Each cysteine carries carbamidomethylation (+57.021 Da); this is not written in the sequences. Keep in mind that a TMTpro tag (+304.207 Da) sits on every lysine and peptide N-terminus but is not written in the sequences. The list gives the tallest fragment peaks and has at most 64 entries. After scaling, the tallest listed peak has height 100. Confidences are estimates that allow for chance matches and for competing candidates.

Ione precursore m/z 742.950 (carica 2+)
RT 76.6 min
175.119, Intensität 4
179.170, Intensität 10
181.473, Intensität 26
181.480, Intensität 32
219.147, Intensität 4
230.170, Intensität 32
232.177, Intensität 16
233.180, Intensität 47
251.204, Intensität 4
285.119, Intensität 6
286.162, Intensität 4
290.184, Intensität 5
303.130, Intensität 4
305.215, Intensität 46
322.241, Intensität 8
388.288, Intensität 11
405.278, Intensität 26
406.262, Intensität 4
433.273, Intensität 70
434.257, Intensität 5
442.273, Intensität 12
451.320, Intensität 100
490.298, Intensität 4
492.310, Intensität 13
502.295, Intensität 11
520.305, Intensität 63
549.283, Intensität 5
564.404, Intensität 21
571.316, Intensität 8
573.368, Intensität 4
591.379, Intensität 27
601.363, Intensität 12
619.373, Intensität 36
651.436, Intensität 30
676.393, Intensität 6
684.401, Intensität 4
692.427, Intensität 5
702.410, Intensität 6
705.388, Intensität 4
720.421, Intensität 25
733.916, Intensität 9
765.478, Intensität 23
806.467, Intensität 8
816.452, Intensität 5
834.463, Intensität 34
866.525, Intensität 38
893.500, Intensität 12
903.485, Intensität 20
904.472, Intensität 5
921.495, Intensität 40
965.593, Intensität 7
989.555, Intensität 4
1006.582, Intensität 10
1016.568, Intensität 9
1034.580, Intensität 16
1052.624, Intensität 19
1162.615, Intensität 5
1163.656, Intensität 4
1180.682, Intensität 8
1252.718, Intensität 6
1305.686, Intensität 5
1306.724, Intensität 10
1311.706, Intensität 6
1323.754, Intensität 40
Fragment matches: 451.320 y1, 433.273 b1, 520.305 b2, 305.215 whole tag, 921.495 b6, 866.525 y5, 619.373 b3, 834.463 b5, 651.436 y3, 591.379 a3, 405.278 a1, 720.421 b4, 765.478 y4, 564.404 y2, 903.485 b6-H2O, 1052.624 y7, 1034.580 b7, 492.310 a2, 601.363 b3-H2O, 893.500 a6, 502.295 b2-H2O, 1006.582 a7, 1016.568 b7-H2O, 806.467 a5, 965.593 y6, 702.410 b4-H2O, 285.119 int TNS-H2O, 816.452 b5-H2O, 904.472 b6-NH3, 692.427 a4, 303.130 int TNS
Leading candidate: QSVTNSIK (prob. 99%)
Modifications: only the fixed ones | Chemical formula: C52[13C]14H115N13[15N]4O20 | Share of listed intensity explained: 68% | Bond coverage: 7 of 7 | Stretches of unproven order: none

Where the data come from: Species listed for the study: Homo sapiens and Mus musculus. The sample: run type: fraction series; material: hippocampus; tmt channels: wild type and Crbn knockout mice (4 each); fraction: 14. Proteins were subjected to digestion with trypsin. The mass spectrometer used was Orbitrap Eclipse, with HCD as the fragmentation method.